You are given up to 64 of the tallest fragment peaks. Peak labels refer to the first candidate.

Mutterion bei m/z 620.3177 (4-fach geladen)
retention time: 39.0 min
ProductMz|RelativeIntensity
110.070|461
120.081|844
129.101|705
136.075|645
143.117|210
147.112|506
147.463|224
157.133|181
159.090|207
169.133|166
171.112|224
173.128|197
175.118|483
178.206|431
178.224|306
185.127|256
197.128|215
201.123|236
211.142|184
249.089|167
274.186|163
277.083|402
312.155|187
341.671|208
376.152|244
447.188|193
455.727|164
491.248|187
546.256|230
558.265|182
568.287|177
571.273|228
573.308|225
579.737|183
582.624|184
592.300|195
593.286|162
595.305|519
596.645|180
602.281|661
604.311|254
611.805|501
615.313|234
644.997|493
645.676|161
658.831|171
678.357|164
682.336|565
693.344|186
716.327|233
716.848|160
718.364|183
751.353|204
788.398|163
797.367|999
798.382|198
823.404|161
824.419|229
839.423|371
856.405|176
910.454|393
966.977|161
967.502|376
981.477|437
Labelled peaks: H immonium (110.070), W immonium (159.090), y1+ (175.118), a2+ (249.089), b2+ (277.083), b3-CH4SO+ (312.155), y5++ (341.671), b3+ (376.152), b4+ (447.188), y7++ (455.727), y8++ (491.248), b5+ (546.256), y4+ (595.305), p-CH4SO++++ (604.311), y17+++ (644.997), y5+ (682.336), y6+ (797.367), y6+ 13C (798.382), y7+ (910.454), y8+ (981.477)
Best candidate: M[+15.9949]EVAVPVKQEAEGLALDSPWHR - high, 90%
Modifications: oxidation on M1; Calculated mass: 2477.2373 Da; Precursor mass error: +1.8 ppm; Intensity explained: 37%; Backbone bonds with an ion: 10 of 21; Precursor neutral mass: 2477.242 Da

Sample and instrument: Sample conditions: run type: standard; material: synthetic tryptic peptide pool. How were the spectra acquired? On Orbitrap Fusion ETD, using HCD. These are synthetic peptides, not a digest.